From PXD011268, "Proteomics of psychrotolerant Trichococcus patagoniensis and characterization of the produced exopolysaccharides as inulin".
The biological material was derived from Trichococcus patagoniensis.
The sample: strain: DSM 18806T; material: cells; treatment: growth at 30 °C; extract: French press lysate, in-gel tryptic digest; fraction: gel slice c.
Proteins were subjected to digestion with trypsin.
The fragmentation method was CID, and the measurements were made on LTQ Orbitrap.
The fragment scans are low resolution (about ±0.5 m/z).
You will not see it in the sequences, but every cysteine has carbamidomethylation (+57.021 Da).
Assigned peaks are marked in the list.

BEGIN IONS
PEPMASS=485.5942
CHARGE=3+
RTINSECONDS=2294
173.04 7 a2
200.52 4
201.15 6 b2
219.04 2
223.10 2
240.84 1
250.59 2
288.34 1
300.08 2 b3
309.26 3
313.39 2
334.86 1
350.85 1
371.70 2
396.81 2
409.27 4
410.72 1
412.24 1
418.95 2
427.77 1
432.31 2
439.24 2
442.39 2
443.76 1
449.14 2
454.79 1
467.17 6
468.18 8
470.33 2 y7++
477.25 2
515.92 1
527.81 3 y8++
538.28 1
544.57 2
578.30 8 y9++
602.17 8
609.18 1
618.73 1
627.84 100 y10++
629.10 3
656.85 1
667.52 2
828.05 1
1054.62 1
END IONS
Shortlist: {"TVVTDFFNVKER": 0.99}
PTMs: none
Bonds covered: 4 of 11
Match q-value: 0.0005
Protein: Pseudouridine synthase (C8U37_10762, A0A2T5ILJ4)
Location: 82-93
Species: Trichococcus patagoniensis
Precursor neutral mass: 1453.761 Da
Stretches of unproven order: T1-V2, F6-R12